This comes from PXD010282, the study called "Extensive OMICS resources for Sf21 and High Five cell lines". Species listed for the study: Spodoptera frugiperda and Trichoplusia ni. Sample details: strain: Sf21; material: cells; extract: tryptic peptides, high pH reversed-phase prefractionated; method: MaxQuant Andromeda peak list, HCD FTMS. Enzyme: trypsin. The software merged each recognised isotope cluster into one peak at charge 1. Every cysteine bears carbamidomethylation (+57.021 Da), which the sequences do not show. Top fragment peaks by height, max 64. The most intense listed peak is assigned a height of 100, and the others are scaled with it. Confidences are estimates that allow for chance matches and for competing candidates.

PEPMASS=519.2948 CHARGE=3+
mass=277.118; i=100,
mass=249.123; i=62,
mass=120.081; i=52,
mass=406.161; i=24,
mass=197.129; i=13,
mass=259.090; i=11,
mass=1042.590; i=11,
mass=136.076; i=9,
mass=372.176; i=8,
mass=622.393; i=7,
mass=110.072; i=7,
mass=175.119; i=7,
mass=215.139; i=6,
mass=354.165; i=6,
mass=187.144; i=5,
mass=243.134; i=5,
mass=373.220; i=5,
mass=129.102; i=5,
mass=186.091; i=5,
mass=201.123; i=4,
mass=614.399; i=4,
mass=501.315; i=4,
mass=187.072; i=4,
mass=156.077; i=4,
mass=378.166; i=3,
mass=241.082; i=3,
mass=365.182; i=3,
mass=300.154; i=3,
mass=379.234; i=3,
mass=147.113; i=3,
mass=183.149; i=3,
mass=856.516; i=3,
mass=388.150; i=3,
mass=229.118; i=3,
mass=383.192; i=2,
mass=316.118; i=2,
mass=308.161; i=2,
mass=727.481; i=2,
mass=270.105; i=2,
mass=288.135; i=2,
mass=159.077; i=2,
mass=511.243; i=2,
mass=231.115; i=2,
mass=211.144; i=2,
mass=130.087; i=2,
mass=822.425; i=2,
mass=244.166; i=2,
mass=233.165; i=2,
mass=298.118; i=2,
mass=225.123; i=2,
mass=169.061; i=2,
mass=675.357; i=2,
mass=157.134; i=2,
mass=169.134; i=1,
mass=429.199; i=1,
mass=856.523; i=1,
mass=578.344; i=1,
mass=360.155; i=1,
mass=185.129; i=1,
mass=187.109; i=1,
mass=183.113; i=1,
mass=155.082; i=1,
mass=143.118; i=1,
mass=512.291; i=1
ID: EGLTLGEELIKPTR
Confidence: strong, 90%
Modified residues: none
Calculated monoisotopic mass: 1554.8617 Da
Precursor mass error: +0.5 ppm
Matched intensity: 11%
Backbone bonds with an ion: 10 of 13
Peak assignments:
mass=277.118; i=100; annotation=unassigned,
mass=249.123; i=62; annotation=unassigned,
mass=120.081; i=52; annotation=unassigned,
mass=406.161; i=24; annotation=unassigned,
mass=197.129; i=13; annotation=unassigned,
mass=259.090; i=11; annotation=unassigned,
mass=1042.590; i=11; annotation=y9,
mass=136.076; i=9; annotation=unassigned,
mass=372.176; i=8; annotation=unassigned,
mass=622.393; i=7; annotation=unassigned,
mass=110.072; i=7; annotation=unassigned,
mass=175.119; i=7; annotation=y1,
mass=215.139; i=6; annotation=unassigned,
mass=354.165; i=6; annotation=unassigned,
mass=187.144; i=5; annotation=unassigned,
mass=243.134; i=5; annotation=unassigned,
mass=373.220; i=5; annotation=y3,
mass=129.102; i=5; annotation=unassigned,
mass=186.091; i=5; annotation=unassigned,
mass=201.123; i=4; annotation=unassigned,
mass=614.399; i=4; annotation=y5,
mass=501.315; i=4; annotation=y4,
mass=187.072; i=4; annotation=b2,
mass=156.077; i=4; annotation=unassigned,
mass=378.166; i=3; annotation=unassigned,
mass=241.082; i=3; annotation=unassigned,
mass=365.182; i=3; annotation=unassigned,
mass=300.154; i=3; annotation=b3,
mass=379.234; i=3; annotation=unassigned,
mass=147.113; i=3; annotation=unassigned,
mass=183.149; i=3; annotation=unassigned,
mass=856.516; i=3; annotation=unassigned,
mass=388.150; i=3; annotation=unassigned,
mass=229.118; i=3; annotation=unassigned,
mass=383.192; i=2; annotation=b4-H2O,
mass=316.118; i=2; annotation=unassigned,
mass=308.161; i=2; annotation=unassigned,
mass=727.481; i=2; annotation=y6,
mass=270.105; i=2; annotation=unassigned,
mass=288.135; i=2; annotation=unassigned,
mass=159.077; i=2; annotation=a2,
mass=511.243; i=2; annotation=unassigned,
mass=231.115; i=2; annotation=unassigned,
mass=211.144; i=2; annotation=unassigned,
mass=130.087; i=2; annotation=unassigned,
mass=822.425; i=2; annotation=unassigned,
mass=244.166; i=2; annotation=unassigned,
mass=233.165; i=2; annotation=unassigned,
mass=298.118; i=2; annotation=unassigned,
mass=225.123; i=2; annotation=unassigned,
mass=169.061; i=2; annotation=b2-H2O,
mass=675.357; i=2; annotation=unassigned,
mass=157.134; i=2; annotation=unassigned,
mass=169.134; i=1; annotation=unassigned,
mass=429.199; i=1; annotation=unassigned,
mass=856.523; i=1; annotation=y7,
mass=578.344; i=1; annotation=y10 2+,
mass=360.155; i=1; annotation=unassigned,
mass=185.129; i=1; annotation=unassigned,
mass=187.109; i=1; annotation=unassigned,
mass=183.113; i=1; annotation=unassigned,
mass=155.082; i=1; annotation=unassigned,
mass=143.118; i=1; annotation=unassigned,
mass=512.291; i=1; annotation=unassigned